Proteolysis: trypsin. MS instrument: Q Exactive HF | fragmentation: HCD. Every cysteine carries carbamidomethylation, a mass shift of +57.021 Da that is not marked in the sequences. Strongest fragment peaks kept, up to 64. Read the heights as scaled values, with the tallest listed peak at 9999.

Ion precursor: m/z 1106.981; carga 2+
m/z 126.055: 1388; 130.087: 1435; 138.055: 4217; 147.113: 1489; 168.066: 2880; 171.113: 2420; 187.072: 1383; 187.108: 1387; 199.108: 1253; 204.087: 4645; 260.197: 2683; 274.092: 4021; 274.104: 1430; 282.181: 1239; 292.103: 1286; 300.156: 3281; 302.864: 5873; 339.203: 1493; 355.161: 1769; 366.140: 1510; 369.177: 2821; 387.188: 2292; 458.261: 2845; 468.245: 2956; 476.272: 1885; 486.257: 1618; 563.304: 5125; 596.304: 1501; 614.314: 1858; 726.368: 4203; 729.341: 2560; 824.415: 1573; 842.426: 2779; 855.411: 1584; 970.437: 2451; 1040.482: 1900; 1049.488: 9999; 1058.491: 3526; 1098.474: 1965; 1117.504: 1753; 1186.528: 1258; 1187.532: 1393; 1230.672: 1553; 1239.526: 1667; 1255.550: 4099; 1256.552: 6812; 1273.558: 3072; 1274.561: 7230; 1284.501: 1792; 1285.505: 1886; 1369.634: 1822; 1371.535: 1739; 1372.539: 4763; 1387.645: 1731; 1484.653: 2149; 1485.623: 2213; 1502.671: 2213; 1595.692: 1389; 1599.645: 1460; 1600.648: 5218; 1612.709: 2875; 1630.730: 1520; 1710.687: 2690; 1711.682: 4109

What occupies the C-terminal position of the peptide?
Lysine (K).

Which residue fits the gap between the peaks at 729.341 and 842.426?
For a gap of 113.085, the match is leucine or isoleucine (L/I), with residue mass 113.084.

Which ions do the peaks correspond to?
147.113 -> y1, 260.197 -> y2, 476.272 -> y4, 563.304 -> y5, 726.368 -> y6, 855.411 -> y7, 970.437 -> y8, 1117.504 -> y9, 1284.501 -> y10, 1371.535 -> y11, 1599.645 -> y13, 171.113 -> b2, 300.156 -> b3, 387.188 -> b4, 486.257 -> b5, 614.314 -> b6, 729.341 -> b7, 842.426 -> b8, 130.087 -> y1-NH3, 458.261 -> y4-H2O, 1186.528 -> y10-H3PO4, 1273.558 -> y11-H3PO4, 1710.687 -> y14-NH3, 369.177 -> b4-H2O, 468.245 -> b5-H2O, 596.304 -> b6-H2O, 824.415 -> b8-H2O, 1098.474 -> prec-NH3++, 274.104 -> GES internal, 1187.532 -> y10-H3PO4 isotope, 1285.505 -> y10 isotope, 1711.682 -> y14-NH3 isotope

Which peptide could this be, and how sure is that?
LGESVQDLSS(ph)FDEYSSELK
Probability: 0.95

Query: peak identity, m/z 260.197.
m/z 260.197 is labelled y2, which refers to the last 2 residues (LK), charge 1+.

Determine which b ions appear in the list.
b2, b3, b4, b5, b6, b7 and b8.

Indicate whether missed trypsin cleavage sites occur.
Missed sites: 0.